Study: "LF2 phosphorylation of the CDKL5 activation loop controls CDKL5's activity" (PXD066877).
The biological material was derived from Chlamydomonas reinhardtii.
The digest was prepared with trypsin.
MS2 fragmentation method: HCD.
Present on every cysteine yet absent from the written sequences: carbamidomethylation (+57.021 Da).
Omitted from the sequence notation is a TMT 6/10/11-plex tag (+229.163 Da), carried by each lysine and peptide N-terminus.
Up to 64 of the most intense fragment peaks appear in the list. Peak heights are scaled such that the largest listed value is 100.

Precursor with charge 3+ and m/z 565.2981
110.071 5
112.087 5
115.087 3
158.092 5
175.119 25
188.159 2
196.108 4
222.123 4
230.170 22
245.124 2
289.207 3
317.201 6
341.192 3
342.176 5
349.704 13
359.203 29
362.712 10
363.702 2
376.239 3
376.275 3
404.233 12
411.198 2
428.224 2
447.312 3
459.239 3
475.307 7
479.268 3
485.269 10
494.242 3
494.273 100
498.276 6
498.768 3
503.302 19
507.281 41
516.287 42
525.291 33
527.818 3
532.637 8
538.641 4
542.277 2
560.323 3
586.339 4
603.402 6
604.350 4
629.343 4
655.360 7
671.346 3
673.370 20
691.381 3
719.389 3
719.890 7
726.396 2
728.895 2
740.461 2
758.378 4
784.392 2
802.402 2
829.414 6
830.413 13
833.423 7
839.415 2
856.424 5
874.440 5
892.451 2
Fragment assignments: 110.071 H immonium, 112.087 R-NH3 immonium, 230.170 intact tag, 376.275 y1, 447.312 y2, 459.239 b3, 527.818 y8²⁺, 532.637 precursor-H3PO4³⁺, 542.277 b4-H3PO4, 603.402 y4, 655.360 y11-H3PO4²⁺, 740.461 y5
Candidate: GGDT(ph)GRTHGVAK
Probability: 0.85
Modifications: phosphorylation on T4; Molecular formula: C62[13C]8H119N20[15N]2O24P; Explained intensity: 12%; Bond coverage: 6 of 11; Measured neutral mass: 1692.872 Da